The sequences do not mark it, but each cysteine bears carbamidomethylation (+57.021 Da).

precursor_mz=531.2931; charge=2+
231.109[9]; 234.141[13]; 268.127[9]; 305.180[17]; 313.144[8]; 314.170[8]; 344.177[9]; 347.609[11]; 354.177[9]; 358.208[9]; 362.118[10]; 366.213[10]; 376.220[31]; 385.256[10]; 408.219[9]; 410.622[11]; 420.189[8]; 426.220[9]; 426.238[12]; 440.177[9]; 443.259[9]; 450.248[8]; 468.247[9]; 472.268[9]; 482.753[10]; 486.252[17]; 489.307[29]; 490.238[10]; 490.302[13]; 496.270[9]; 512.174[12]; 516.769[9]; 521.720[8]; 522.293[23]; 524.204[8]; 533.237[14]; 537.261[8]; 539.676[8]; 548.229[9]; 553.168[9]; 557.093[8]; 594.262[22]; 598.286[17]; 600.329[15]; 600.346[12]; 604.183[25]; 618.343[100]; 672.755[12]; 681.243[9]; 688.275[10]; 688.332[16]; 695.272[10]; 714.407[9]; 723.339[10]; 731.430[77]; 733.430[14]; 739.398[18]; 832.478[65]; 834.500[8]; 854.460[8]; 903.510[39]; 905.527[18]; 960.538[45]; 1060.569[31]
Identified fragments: 234.141 -> y2 | 305.180 -> y3 | 314.170 -> EIA internal | 358.208 -> y4-H2O | 366.213 -> y7++ | 376.220 -> y4 | 426.238 -> b5-H2O | 443.259 -> y9-H2O++ | 472.268 -> y5-NH3 | 489.307 -> y5 | 522.293 -> precursor-H2O++ | 600.329 -> y6-H2O | 618.343 -> y6 | 714.407 -> y7-NH3 | 731.430 -> y7 | 739.398 -> b8-H2O | 832.478 -> y8 | 903.510 -> y9 | 960.538 -> y10
Match: TGATIEIAASK
How sure: 99%
Formula: C45H80N12O17
Calculated monoisotopic mass: 1060.5764 Da
Explained intensity: 51%
Bonds covered: 9 of 10
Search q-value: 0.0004
Measured neutral mass: 1060.572 Da
Specificity: one end was not made by the enzyme

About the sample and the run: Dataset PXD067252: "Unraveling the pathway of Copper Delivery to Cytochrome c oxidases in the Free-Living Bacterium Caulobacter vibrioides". Biological source: Caulobacter vibrioides NA1000. Recorded for this sample: strain: NA1000; material: whole cells. The protein sample was treated with trypsin for digestion. For these measurements the instrument was timsTOF Pro.